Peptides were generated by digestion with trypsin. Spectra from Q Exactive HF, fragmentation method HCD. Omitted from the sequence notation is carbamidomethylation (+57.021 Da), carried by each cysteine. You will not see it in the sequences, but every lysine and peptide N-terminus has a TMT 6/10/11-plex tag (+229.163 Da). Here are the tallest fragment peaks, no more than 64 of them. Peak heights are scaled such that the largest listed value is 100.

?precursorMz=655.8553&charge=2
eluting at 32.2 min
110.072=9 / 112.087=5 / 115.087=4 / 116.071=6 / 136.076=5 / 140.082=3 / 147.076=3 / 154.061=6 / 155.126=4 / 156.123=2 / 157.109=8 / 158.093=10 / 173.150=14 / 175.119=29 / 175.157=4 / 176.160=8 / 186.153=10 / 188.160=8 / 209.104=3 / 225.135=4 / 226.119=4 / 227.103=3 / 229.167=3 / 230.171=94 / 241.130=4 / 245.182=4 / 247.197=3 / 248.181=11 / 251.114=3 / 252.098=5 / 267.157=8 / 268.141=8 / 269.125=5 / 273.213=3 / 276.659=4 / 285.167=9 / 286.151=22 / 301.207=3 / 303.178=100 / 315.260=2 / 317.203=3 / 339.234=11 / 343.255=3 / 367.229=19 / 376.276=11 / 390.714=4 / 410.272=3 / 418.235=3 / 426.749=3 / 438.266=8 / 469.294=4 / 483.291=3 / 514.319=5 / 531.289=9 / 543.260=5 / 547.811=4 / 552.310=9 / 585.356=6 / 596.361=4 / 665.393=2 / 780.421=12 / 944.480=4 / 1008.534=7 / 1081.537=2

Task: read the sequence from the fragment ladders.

Neutral precursor mass: 1309.696 Da, from m/z 655.8553 at charge 2+.

y ions: C-terminus first, starting mass water plus a proton (19.018):
y1 175.119: +156.101 = R
y2 303.178: +128.059 = Q
y4 531.289: +228.111 = possibly D + L/I, or E + V, or M + P
y? 944.480: +413.191 = a stretch of undetermined residues
MH+ minus the last y ion: 366.22 = H with the terminal +229.16

b fragments, read from the N-terminus, starting with one proton (1.007):
b1 367.229: +366.222 = H with the terminal +229.16
b2 438.266: +71.037 = A
b3 552.310: +114.044 = N
b4 665.393: +113.083 = L/I
b5 780.421: +115.028 = D
b7 1008.534: +228.113 = possibly D + L/I, or E + V, or M + P
Mass difference, last b ion to MH+ minus H2O: 284.16 = possibly Q + R

Together the steps give HANLD[228.113]QR, with each open stretch written as its mass. Mass does not tell L from I, so L stands for either.

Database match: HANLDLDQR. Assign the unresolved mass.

228.113 = LD (calculated 228.111)
Its calculated mass is 1309.694 Da, and the precursor gives 1309.696.

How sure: near certain
Ions assigned: 303.178 y2; 230.171 whole tag; 175.119 y1; 286.151 y2-NH3; 367.229 b1; 780.421 b5; 339.234 a1; 158.093 y1-NH3; 110.072 Imm-H; 552.310 b3; 531.289 y4; 285.167 y2-H2O; 157.109 y1-H2O; 438.266 b2; 1008.534 b7; 112.087 Imm-R-NH3; 390.714 b5^2; 944.480 y8; 410.272 a2; 665.393 b4